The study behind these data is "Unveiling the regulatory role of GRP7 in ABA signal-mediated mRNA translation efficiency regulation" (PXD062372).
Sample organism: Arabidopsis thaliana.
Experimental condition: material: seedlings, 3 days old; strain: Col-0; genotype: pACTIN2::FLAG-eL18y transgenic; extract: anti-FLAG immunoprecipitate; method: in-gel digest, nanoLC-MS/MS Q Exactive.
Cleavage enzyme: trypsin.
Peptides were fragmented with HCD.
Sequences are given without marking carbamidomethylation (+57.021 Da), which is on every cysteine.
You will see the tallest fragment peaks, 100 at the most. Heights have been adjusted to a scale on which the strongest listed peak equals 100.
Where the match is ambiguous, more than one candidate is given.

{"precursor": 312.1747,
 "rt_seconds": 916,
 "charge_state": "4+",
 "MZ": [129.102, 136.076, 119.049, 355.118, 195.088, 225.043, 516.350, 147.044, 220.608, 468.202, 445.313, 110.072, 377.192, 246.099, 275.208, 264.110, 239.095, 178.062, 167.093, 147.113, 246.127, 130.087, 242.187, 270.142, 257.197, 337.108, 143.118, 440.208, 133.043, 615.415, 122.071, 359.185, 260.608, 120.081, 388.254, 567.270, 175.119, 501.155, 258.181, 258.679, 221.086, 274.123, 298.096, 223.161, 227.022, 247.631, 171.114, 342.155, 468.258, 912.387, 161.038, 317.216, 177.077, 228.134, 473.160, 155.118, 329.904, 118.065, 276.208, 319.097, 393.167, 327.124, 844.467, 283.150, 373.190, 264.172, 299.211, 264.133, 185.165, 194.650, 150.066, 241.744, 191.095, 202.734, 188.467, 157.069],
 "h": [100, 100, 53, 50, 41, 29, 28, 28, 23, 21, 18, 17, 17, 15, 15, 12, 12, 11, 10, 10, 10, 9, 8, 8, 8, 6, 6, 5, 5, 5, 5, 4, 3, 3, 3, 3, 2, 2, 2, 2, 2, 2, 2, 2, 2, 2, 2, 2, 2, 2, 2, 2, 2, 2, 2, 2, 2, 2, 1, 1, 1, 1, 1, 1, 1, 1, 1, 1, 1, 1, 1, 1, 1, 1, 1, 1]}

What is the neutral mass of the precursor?
Multiplying (m/z − 1.00728) by 4 gives a neutral mass of 1244.670 Da.

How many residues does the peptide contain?
Peptide length = 11 residues.

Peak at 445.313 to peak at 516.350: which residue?
A difference of 71.037 is observed; it matches alanine (A), residue mass 71.037.

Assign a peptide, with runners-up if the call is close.
1) YGHCLVAGLKK - firm

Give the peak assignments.
110.072 [imm H], 129.102 [y1-H2O], 130.087 [y1-NH3], 133.043 [imm C(cam)], 136.076 [imm Y], 147.113 [y1], 194.650 [y3++], 223.161 [y4++], 228.134 [int VAG], 257.197 [y2-H2O], 258.181 [y2-NH3], 258.679 [y5++], 275.208 [y2], 355.118 [int GHC], 373.190 [int CLV], 445.313 [y4], 468.202 [int GHCL], 516.350 [y5], 615.415 [y6]

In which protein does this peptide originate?
Large ribosomal subunit protein eL27z (RPL27A, Q9SKX8), residues 38 to 48; number of other genes with the same peptide: 4.

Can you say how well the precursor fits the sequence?
m/z calculated: 312.1748. Resulting error: -0.2 ppm.